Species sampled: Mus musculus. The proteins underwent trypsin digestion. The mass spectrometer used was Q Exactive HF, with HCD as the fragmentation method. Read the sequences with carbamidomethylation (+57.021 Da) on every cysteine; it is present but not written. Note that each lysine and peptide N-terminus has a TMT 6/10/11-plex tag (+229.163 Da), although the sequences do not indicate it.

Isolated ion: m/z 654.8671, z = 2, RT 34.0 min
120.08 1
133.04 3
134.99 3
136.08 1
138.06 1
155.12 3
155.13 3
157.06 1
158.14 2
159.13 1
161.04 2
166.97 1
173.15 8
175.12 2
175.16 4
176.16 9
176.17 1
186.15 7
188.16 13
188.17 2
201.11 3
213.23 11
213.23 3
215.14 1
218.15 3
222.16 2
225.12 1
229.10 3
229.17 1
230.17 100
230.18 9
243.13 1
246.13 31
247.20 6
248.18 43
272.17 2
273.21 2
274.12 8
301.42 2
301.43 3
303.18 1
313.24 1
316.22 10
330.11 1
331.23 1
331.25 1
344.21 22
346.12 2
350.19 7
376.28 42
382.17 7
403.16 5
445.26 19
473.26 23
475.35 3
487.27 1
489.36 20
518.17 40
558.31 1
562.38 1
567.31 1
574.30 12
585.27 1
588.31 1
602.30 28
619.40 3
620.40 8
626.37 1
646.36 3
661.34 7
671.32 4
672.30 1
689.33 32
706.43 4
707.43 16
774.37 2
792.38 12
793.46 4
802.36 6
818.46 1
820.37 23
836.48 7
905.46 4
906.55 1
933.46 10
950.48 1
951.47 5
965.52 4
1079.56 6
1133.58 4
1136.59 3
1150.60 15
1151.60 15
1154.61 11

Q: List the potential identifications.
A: NEESMLK, 99%

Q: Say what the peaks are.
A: 376.28 y1, 489.36 y2, 620.40 y3, 707.43 y4, 836.48 y5, 965.52 y6, 344.21 b1, 473.26 b2, 602.30 b3, 689.33 b4, 820.37 b5, 933.46 b6, 818.46 y5-H2O, 585.27 b3-NH3, 671.32 b4-H2O, 672.30 b4-NH3, 802.36 b5-H2O, 316.22 a1, 445.26 a2, 574.30 a3, 661.34 a4, 792.38 a5, 905.46 a6, 646.36 parent-NH3(2+), 346.12 EES internal, 230.17 tag ion

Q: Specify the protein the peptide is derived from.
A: G protein-regulated inducer of neurite outgrowth 1 (Gprin1, Q3UNH4), residues 129 to 135.

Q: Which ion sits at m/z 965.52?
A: mz=965.52; ion=y6; description=the last 6 residues (EESMLK), charge 1+